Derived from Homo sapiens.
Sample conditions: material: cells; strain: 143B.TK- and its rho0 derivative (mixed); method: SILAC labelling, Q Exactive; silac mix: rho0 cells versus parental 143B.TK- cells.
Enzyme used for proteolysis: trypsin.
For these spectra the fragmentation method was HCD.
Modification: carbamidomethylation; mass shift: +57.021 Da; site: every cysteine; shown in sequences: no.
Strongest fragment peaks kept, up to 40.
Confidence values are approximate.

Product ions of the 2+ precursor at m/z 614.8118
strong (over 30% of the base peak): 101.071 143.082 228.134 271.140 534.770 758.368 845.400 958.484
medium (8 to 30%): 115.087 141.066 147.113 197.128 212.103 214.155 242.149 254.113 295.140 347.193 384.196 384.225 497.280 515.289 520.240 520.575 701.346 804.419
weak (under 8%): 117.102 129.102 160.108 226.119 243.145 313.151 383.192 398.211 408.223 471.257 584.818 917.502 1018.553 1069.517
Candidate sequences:
- (+43.01)-VQLSGPQEAEK - almost certain, 99%
PTMs: carbamylation on the N-terminus; Elemental formula: C51H85N15O20; Mass error: -0.4 ppm; Explained intensity: 72%; Cleavages seen: 7 of 10; Source protein: COP9 signalosome complex subunit 3 (COPS3, Q9UNS2); Neutral mass: 1227.609 Da
Marked peaks: 271.14 [b2] | 845.40 [y8] | 758.37 [y7] | 958.48 [y9] | 101.07 [imm Q] | 143.08 [b1] | 534.77 [y10-H2O²⁺] | 115.09 [a1] | 384.23 [b3] | 701.35 [y6] | 147.11 [y1] | 242.15 [int QL] | 214.16 [int QL-CO] | 347.19 [y3] | 254.11 [b2-NH3] | 1069.52 [y10-NH3] | 129.10 [y1-H2O] | 226.12 [int PQ] | 243.15 [a2] | 471.26 [b4]